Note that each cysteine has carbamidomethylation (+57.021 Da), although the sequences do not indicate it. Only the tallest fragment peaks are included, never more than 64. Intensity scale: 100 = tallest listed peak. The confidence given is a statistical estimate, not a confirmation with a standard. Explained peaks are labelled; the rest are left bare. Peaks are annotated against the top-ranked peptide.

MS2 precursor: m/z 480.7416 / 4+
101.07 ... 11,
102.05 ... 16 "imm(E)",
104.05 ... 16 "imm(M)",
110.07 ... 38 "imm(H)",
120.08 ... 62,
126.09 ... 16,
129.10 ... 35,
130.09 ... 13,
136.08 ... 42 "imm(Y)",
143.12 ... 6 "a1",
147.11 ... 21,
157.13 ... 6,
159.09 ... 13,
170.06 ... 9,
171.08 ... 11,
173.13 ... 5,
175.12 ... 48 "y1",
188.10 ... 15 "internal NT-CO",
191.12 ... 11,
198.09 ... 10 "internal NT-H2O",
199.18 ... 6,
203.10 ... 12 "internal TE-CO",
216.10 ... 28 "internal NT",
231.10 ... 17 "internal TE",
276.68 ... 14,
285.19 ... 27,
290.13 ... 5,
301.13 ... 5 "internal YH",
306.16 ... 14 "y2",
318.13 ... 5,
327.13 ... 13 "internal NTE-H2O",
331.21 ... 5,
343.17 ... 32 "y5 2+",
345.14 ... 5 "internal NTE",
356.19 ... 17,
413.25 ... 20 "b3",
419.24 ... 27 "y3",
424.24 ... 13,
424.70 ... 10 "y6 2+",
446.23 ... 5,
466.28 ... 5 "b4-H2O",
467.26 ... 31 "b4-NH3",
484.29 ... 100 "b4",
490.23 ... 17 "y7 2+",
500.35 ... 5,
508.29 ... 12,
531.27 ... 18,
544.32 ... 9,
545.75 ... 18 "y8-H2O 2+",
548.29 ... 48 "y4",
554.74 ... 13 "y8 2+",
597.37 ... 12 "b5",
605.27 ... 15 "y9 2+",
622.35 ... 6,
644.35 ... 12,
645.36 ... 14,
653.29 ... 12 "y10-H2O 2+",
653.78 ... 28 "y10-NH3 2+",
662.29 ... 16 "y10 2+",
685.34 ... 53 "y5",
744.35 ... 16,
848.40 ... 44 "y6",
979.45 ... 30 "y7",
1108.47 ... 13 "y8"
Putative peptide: [Acetyl]-KKNAINTEMYHEIMR 90%; else KK[Acetyl]NAINTEMYHEIMR 10%
These differ only in where the modification sits.
Modifications: acetylation on the N-terminus
Matched intensity: 67%
Bond coverage: 12 of 14

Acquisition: Sample species: Homo sapiens. The peptides come from proteins digested with trypsin. Precursor fragmentation: HCD.